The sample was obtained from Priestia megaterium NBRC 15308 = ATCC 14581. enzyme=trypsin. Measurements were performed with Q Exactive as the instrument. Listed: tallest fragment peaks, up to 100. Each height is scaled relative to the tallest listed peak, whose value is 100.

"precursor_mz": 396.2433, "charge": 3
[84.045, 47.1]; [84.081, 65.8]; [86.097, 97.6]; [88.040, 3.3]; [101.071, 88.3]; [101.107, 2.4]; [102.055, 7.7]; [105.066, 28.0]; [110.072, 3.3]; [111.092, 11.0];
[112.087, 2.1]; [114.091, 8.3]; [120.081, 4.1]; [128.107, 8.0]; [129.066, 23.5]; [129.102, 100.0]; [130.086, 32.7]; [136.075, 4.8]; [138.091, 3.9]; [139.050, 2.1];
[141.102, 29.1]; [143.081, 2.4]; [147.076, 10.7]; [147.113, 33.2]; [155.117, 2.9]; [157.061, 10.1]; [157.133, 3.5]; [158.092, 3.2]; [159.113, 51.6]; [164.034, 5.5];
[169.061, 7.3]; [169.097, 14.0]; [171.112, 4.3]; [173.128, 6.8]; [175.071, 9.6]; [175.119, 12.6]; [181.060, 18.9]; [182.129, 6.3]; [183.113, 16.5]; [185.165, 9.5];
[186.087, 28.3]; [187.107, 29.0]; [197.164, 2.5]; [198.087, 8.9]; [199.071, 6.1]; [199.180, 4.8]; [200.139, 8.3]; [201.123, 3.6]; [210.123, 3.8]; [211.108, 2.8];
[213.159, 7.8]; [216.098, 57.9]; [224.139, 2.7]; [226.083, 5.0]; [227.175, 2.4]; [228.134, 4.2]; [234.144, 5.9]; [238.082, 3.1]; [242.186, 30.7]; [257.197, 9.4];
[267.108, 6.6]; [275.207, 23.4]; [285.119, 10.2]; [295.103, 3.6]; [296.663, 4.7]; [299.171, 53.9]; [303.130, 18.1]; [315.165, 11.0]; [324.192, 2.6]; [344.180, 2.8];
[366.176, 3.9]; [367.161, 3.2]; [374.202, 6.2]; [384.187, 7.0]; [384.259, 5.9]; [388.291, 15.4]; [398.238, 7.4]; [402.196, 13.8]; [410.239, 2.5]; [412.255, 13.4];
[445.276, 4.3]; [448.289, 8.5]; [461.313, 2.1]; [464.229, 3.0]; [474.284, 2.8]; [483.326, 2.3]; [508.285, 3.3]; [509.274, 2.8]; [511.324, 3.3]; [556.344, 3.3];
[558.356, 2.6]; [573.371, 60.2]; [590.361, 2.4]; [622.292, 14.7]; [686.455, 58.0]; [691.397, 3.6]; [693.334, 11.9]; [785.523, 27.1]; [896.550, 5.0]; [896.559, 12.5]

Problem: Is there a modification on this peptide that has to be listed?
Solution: The answer is no.

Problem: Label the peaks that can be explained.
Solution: 147.11 [y1], 275.21 [y2], 388.29 [y3], 573.37 [y5], 686.46 [y6], 785.52 [y7], 187.11 [b2], 402.20 [b4], 129.10 [y1-H2O], 130.09 [y1-NH3], 257.20 [y2-H2O], 556.34 [y5-NH3], 896.56 [y8-NH3], 169.10 [b2-H2O], 384.19 [b4-H2O], 159.11 [a2], 374.20 [a4], 285.12 [int. SSQ-H2O], 299.17 [int. LGQ], 303.13 [int. SSQ], 315.17 [int. SQV], 398.24 [int. QVLG], 412.26 [int. LGQL], 84.05 [imm Q-NH3], 84.08 [imm K-NH3], 86.10 [imm L/I], 101.07 [imm Q], 101.11 [imm K]

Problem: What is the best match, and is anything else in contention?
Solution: VSSQVLGQLKK (confidence 0.99)